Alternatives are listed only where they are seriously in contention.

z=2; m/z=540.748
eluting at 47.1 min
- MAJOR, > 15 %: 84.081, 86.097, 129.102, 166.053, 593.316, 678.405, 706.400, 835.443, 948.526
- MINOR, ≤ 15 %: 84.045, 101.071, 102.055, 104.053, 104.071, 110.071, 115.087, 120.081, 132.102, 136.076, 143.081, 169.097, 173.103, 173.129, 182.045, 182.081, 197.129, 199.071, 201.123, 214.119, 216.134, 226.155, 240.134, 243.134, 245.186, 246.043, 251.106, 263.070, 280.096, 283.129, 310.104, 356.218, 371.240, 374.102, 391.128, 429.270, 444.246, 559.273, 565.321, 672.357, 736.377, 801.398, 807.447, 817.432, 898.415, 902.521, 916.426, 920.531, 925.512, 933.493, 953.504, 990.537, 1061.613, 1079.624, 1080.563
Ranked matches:
- LSKDDIENM(ox), very strong, 99%
Elemental formula: C43H73N11O19S
Calculated monoisotopic mass: 1079.4805 Da
Share of listed intensity explained: 31%
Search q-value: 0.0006
Residues the ladder does not order: L1-S2, K3-D4
Peaks accounted for: {"84.045": "imm. E-18", "84.081": "imm. K-17", "86.097": "imm. L/I", "102.055": "imm. E", "104.053": "imm. M", "166.053": "y1", "173.129": "a2", "201.123": "b2", "263.070": "y2-17", "280.096": "y2", "391.128": "y3-18", "444.246": "b4", "559.273": "b5", "672.357": "b6", "801.398": "b7", "898.415": "b8-17"}

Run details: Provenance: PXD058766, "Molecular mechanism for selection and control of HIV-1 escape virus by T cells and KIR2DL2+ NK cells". The study's record names Homo sapiens and Human immunodeficiency virus 1. Conditions of this sample: strain: CD4.221-C*12:02; material: B lymphoblastoid cells; treatment: HIV-1 NL4-3 PolV472A infection; genotype: virus Pol V472A mutant; time: 3 days post infection; extract: HLA class I peptides (W6/32 immunoprecipitation); fraction: even fraction pool. The experiment did not involve protease digestion of the sample. The mass spectrometer was Q Exactive HF.